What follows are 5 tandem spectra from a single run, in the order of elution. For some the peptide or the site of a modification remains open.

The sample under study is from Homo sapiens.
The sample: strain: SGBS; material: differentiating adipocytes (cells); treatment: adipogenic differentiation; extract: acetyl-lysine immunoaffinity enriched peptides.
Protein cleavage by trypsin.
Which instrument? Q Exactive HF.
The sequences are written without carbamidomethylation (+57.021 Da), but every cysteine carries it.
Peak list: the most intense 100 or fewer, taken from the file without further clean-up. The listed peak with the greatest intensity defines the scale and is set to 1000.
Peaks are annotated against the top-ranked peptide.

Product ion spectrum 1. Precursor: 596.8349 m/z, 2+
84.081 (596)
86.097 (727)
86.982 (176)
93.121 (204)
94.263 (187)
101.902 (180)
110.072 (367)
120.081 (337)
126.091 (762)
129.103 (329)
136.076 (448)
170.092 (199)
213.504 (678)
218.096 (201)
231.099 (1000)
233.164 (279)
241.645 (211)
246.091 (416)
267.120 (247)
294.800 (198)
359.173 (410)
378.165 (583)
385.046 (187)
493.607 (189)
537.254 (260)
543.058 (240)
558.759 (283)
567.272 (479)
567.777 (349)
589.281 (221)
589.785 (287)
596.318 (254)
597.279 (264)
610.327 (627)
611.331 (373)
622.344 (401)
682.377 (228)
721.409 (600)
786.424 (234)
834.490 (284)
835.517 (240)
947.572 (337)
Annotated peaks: 622.34: y(6)+, 721.41: y(7)+ +V, 834.49: y(8)+ +L, 947.57: y(9)+ +L, 246.09: b(2)+ +NM, 359.17: b(3)+ +L, 610.33: b(6)-H2O+, 218.10: a(2)+, 86.10: imm L/I, 110.07: imm H, 611.33: b(6)-H2O+ isotope
What it could be:
#1 NMLLVGVHGPR (leaning, 80%)

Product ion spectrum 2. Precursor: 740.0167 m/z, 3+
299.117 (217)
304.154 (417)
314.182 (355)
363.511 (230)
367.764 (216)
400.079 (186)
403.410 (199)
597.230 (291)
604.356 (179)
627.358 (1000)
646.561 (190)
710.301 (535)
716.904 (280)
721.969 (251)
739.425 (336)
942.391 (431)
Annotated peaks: 627.36: y(5)+, 314.18: y(5)++, 597.23: b(5)+, 299.12: b(5)++, 942.39: b(8)-H2O+
What it could be:
#1 HESENLYSIACDK(+42.01)PQQVR via the M+2 peak (tentative, 50%)

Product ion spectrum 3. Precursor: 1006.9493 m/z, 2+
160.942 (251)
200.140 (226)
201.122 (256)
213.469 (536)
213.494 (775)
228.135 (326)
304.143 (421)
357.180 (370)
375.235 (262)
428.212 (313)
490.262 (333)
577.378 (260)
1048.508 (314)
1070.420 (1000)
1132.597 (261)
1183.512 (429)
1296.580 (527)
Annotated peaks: 375.24: y(3)+ +TVR, 490.26: y(4)+ +D, 1070.42: y(9)+, 1183.51: y(10)+ +I, 1296.58: y(11)+ +L, 201.12: b(2)+ +TV
What it could be:
#1 TVDESGQLISCSMDDTVR (fairly confident, 90%)
Mods: only the fixed ones
Theoretical neutral mass: 2011.8827 Da
Protein match: WD repeat-containing protein 1 (WDR1, O75083)
Residues the ladder does not order: T1-V2, D3-Q7, S10-D14, T16-R18

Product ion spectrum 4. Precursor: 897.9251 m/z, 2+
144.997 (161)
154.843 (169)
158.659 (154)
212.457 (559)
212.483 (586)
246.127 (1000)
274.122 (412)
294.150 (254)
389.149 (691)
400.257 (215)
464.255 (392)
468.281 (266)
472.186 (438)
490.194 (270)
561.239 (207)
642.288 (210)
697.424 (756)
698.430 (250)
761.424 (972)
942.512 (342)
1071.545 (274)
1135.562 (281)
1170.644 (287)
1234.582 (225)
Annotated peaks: 294.15: y(2)+ +M(+15.99)K, 464.26: y(3)+ +K(+42.01), 761.42: y(6)+ +PSL, 1135.56: y(9)+ +ENM, 274.12: b(2)+ +CL, 389.15: b(3)+ +D, 490.19: b(4)+ +T, 561.24: b(5)+ +A, 400.26: y(3)-CH4SO+, 697.42: y(6)-CH4SO+, 942.51: y(8)-CH4SO+, 472.19: b(4)-H2O+, 642.29: b(6)-H2O+, 246.13: a(2)+, 468.28: internal PSLK(+42.01), 698.43: y(6)-CH4SO+ isotope
What it could be:
#1 CLDTAVENMPSLK(+42.01)M(+15.99)K (confident, 99%)
Mods: acetylation on K13 and oxidation on M14
Theoretical neutral mass: 1793.8362 Da
Protein match: Fatty acid synthase (FASN, P49327)
Residues the ladder does not order: C1-L2, E7-M9, P10-L12, M14-K15

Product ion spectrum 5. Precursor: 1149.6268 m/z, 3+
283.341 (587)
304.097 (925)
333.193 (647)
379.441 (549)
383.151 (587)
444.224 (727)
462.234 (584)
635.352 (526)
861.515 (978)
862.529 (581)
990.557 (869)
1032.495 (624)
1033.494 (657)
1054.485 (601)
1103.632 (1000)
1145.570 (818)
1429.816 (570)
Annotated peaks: 333.19: y(2)+ +WK, 462.23: y(3)+ +E, 1032.50: y(8)+, 1145.57: y(9)+ +I, 635.35: b(5)+, 861.52: b(7)+ +II, 990.56: b(8)+ +E, 1103.63: b(9)+ +L, 1429.82: b(12)+ +LNV, 444.22: y(3)-H2O+, 1033.49: y(8)+ isotope
What it could be:
#1 EVVHK(+42.01)IIELLNVTELTQNALINDELVEWK via the M+2 peak (fairly confident, 85%)
Mods: acetylation on K5
Theoretical neutral mass: 3443.8552 Da
Protein match: Signal transducer and activator of transcription 1-alpha/beta (STAT1, P42224)
Residues the ladder does not order: E1-K5, L10-V12, T13-L20, N22-V26, W28-K29